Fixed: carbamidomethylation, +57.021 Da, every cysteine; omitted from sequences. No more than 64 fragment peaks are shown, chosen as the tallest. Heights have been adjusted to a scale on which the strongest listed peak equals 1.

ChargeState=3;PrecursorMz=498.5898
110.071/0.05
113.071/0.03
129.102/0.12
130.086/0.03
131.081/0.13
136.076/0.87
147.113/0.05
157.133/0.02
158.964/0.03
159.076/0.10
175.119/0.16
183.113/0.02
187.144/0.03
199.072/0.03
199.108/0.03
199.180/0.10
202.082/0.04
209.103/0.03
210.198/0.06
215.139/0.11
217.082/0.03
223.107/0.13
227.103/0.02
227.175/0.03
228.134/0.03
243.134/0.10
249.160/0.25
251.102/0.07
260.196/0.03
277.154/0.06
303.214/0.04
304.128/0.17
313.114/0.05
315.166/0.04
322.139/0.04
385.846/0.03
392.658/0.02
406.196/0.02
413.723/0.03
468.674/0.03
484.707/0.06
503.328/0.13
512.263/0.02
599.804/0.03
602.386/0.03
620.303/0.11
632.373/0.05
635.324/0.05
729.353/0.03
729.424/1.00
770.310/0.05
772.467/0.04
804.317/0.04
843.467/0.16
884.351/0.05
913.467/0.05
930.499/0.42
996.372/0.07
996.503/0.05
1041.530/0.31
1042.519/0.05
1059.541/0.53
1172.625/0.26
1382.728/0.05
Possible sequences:
- ASYIESNPETVKR (99%)
Modified residues: none
Chemical formula: C64H104N18O23
Mass error: -3.1 ppm
Bonds covered: 10 of 12
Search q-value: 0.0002
Source protein: ABC uptake transporter, substrate-binding protein (NVIE_028050, A0A060HUG7)
Location: 239-251
Protein's organism: Nitrososphaera viennensis
Order not shown by the fragments: A1-S2, T10-V11
Peak labels:
131.081  a2
136.076  imm. Y
159.076  b2
175.119  y1
199.072  ES-H2O internal
199.108  PE-CO internal
202.082  SN internal
215.139  IE-CO internal
217.082  ES internal
223.107  SY-CO internal
227.103  PE internal
243.134  IE internal
249.160  YI-CO internal
251.102  SY internal
277.154  YI internal
303.214  y2
304.128  b3-H2O
322.139  b3
406.196  YIE internal
413.723  y7-NH3^2
503.328  y4
632.373  y5
729.424  y6
843.467  y7
913.467  y8-NH3
930.499  y8
1041.530  y9-H2O
1042.519  y9-NH3
1059.541  y9
1172.625  y10

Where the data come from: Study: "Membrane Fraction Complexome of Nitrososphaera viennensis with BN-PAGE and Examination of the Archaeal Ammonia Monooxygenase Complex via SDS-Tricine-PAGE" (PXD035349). This sample is of Nitrososphaera viennensis EN76 origin. Sample conditions: strain: EN76; material: membrane fraction; medium: freshwater medium with ammonium chloride and pyruvate; setting: continuous bioreactor culture; extract: n-dodecyl-beta-D-maltoside solubilised membrane proteins, gel bands. The enzyme used for digestion was trypsin. The instrument in this experiment was Q Exactive HF. The peak lists were processed by MaxQuant, which moves fragments of known charge to their 1+ m/z.